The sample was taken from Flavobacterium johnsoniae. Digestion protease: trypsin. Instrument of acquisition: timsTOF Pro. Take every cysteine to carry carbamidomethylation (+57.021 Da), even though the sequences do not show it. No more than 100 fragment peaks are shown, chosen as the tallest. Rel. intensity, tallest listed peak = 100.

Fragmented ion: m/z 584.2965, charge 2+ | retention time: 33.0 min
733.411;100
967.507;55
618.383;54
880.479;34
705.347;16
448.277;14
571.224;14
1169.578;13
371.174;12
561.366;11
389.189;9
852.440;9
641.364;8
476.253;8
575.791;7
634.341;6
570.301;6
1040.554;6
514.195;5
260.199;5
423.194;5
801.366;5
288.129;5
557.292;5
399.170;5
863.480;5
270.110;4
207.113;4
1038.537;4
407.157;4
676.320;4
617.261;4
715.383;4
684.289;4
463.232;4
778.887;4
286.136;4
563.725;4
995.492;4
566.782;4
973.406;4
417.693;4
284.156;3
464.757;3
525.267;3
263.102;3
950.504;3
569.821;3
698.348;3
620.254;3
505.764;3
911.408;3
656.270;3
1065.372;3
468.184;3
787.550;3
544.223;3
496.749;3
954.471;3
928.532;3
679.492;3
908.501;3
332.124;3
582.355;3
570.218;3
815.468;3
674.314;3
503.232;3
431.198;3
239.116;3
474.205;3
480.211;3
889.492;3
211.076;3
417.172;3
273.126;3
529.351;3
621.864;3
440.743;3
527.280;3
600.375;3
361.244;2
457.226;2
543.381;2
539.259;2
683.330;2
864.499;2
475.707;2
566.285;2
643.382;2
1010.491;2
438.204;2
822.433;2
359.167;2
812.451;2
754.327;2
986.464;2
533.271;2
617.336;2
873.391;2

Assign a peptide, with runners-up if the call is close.
EASFDGLSTIK (prob. 99%)

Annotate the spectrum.
260.199	y2
263.102	FD internal
270.110	b3-H2O
361.244	y3
407.157	SFDG internal
417.172	b4-H2O
440.743	y8²⁺
448.277	y4
561.366	y5
575.791	prec-NH3²⁺
600.375	y6-H2O
618.383	y6
733.411	y7
880.479	y8
967.507	y9
1038.537	y10

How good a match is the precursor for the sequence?
theoretical_mz=584.2982; error=-3.0 ppm.

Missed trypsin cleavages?
No missed cleavages.

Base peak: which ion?
m/z 733.411 is due to y7, that is, the last 7 residues (DGLSTIK), charge 1+.